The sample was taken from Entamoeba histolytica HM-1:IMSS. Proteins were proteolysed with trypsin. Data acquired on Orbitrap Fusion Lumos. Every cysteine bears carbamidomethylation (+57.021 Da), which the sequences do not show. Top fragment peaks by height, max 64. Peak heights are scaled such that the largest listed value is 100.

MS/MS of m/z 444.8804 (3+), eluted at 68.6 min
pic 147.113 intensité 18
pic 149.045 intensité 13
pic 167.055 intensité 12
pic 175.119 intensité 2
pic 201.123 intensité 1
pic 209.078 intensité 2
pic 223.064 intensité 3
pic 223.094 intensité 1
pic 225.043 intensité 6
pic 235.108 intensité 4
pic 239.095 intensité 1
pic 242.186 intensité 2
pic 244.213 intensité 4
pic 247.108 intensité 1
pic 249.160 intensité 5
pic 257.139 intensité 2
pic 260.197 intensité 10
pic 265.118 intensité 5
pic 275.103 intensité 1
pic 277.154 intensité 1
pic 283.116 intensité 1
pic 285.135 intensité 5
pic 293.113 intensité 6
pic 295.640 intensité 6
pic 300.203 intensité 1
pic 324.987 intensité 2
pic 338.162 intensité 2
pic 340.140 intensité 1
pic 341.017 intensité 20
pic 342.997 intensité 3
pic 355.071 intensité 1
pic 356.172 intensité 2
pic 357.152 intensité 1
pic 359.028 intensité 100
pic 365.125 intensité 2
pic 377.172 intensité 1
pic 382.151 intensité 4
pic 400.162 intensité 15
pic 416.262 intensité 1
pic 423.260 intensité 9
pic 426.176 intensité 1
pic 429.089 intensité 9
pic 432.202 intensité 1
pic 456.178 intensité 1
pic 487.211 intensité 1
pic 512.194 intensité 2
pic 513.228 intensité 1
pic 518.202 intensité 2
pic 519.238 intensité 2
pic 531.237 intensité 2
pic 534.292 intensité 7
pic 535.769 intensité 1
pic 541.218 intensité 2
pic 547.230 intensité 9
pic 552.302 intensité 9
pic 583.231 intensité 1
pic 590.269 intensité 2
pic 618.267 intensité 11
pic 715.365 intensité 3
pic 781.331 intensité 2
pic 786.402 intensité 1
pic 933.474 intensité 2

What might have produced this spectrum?
DFHFAYEYLK
How sure: very strong

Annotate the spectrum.
147.113 -> y1 +K; 260.197 -> y2 +L; 423.260 -> y3 +Y; 552.302 -> y4 +E; 715.365 -> y5 +Y; 786.402 -> y6 +A; 933.474 -> y7 +F; 535.769 -> y8++ +H; 400.162 -> b3 +DFH; 547.230 -> b4 +F; 618.267 -> b5 +A; 781.331 -> b6 +Y; 242.186 -> y2-H2O; 534.292 -> y4-H2O; 382.151 -> b3-H2O; 235.108 -> a2; 519.238 -> a4; 590.269 -> a5; 356.172 -> int(HFA); 432.202 -> int(FHF); 456.178 -> int(YEY)